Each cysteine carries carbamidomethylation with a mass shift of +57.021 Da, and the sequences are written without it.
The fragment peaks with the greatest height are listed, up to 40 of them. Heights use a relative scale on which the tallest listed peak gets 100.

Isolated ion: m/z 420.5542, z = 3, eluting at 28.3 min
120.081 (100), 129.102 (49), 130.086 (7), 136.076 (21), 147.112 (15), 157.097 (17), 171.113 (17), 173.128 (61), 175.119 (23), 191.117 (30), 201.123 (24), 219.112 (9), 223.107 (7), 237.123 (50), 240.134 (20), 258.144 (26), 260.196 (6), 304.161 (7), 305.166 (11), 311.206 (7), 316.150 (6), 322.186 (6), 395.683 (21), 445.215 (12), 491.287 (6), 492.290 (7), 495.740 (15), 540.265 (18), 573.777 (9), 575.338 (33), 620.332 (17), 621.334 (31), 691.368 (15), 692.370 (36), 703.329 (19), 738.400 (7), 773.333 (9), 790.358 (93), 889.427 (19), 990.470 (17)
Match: IGVTVSYNNHR
Confidence: 0.99
Monoisotopic mass: 1258.6418 Da
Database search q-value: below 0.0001
Precursor neutral mass: 1258.641 Da
Order not shown by the fragments: I1-G2, N8-H10
Annotated peaks: 790.358 = y6; 258.144 = internal GVT; 175.119 = y1; 395.683 = y6²⁺; 136.076 = imm Y; 240.134 = internal GVT-H2O; 703.329 = y5; 889.427 = y7; 540.265 = y4; 171.113 = b2; 990.470 = y8; 495.740 = y8²⁺; 445.215 = y7²⁺; 773.333 = y6-NH3

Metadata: The sample was prepared from Nasonia vitripennis. Proteomic profiling of heads, legs and testes of Nasonia vitripennis males across four successive pupal stages (white, red-eyed white, bicolor, black nymph), with a focus on testis differentiation. Each tissue and stage was sampled as three independent pools of 64 wasps. Protein digestion was performed with trypsin. Note that the instrument was Q Exactive HF.